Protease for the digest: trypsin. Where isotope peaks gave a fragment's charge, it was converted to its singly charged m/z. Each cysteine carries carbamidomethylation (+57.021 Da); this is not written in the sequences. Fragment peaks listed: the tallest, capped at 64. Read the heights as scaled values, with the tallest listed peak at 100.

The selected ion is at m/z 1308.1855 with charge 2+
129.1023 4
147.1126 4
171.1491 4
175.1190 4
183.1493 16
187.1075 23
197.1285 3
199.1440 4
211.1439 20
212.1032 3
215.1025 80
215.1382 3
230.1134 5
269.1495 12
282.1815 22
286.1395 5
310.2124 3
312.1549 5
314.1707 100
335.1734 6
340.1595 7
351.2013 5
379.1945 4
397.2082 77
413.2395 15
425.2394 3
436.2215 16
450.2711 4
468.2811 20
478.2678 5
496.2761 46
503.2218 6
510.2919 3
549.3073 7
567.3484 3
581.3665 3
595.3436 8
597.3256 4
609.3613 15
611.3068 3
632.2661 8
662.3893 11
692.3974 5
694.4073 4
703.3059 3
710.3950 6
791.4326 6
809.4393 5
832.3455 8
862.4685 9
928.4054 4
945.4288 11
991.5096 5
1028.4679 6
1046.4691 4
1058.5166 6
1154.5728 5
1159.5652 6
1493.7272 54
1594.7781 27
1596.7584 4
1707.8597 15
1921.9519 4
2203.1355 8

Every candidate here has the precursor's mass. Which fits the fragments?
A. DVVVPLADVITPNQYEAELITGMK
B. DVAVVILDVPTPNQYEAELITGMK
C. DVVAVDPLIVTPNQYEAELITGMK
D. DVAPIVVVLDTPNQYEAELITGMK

Answer: A

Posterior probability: 99%
Interpreted peaks: 129.1023 [y1-H2O] | 147.1126 [y1] | 171.1491 [internal-VV-CO] | 183.1493 [internal-PL-CO] | 187.1075 [a2] | 197.1285 [internal-VP] | 199.1440 [internal-VV] | 211.1439 [internal-PL] | 212.1032 [internal-PN] | 215.1025 [b2] | 215.1382 [internal-IT] | 282.1815 [internal-PLA] | 286.1395 [internal-ADV] | 310.2124 [internal-VPL] | 314.1707 [b3] | 335.1734 [y3] | 340.1595 [internal-PNQ] | 397.2082 [internal-PLAD] | 413.2395 [b4] | 436.2215 [y4] | 496.2761 [internal-PLADV] | 503.2218 [internal-PNQY] | 510.2919 [b5] | 549.3073 [y5] | 609.3613 [internal-PLADVI] | 632.2661 [internal-PNQYE] | 662.3893 [y6] | 694.4073 [b7] | 703.3059 [internal-PNQYEA] | 791.4326 [y7] | 809.4393 [b8] | 862.4685 [y8] | 991.5096 [y9] | 1154.5728 [y10] | 1493.7272 [y13] | 1594.7781 [y14] | 1707.8597 [y15] | 1921.9519 [y17] | 2203.1355 [y20]